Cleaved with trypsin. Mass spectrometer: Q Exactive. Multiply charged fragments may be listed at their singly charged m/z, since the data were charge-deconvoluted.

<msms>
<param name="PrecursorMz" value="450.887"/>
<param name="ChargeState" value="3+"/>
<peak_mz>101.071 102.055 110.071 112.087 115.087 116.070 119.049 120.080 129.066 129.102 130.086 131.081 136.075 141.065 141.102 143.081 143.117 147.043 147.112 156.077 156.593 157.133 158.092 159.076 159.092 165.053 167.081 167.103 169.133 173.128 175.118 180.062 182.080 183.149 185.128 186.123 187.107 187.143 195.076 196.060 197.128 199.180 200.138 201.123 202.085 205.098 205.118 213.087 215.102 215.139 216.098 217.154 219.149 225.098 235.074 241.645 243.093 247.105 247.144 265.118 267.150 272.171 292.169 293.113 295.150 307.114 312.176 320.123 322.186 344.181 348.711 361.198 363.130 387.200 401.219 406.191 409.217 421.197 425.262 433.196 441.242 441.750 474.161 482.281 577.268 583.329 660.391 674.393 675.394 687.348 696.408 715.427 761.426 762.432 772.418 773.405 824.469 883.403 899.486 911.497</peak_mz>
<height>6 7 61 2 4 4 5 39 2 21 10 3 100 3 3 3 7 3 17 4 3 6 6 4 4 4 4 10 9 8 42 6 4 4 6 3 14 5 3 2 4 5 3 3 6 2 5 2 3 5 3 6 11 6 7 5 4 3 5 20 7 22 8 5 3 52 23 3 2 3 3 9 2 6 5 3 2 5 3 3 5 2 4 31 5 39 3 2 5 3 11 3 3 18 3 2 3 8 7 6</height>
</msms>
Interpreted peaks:
- 175.118: y1
- 312.176: y2
- 156.593: y2(2+)
- 425.262: y3
- 482.281: y4
- 241.645: y4(2+)
- 583.329: y5
- 292.169: y5(2+)
- 696.408: y6
- 348.711: y6(2+)
- 824.469: y8
- 911.497: y9
- 293.113: b2
- 158.092: y1-17
- 295.150: y2-17
- 265.118: a2
- 101.071: internal GA-28
- 129.066: internal GA
- 131.081: internal TG-28
- 141.065: internal TG-18
- 157.133: internal AL-28
- 159.076: internal TG
- 185.128: internal AL
- 187.143: internal LT-28
- 197.128: internal LT-18
- 215.139: internal LT
- 216.098: internal SGA
- 235.074: internal M[Oxidation]S
- 363.130: internal M[Oxidation]SGA
- 409.217: internal TGLH
- 102.055: Imm-E
- 110.071: Imm-H
- 112.087: Imm-R-17
- 136.075: Imm-Y
Candidate sequences:
1) YEM[Oxidation]SGALTGLHR [very strong]
Modifications: oxidation on M3 | Chemical formula: C57H91N17O19S | Matched intensity: 49% | Backbone bonds with an ion: 9 of 11 | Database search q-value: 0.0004 | Order taken from the database: Y1-E2, G5-A6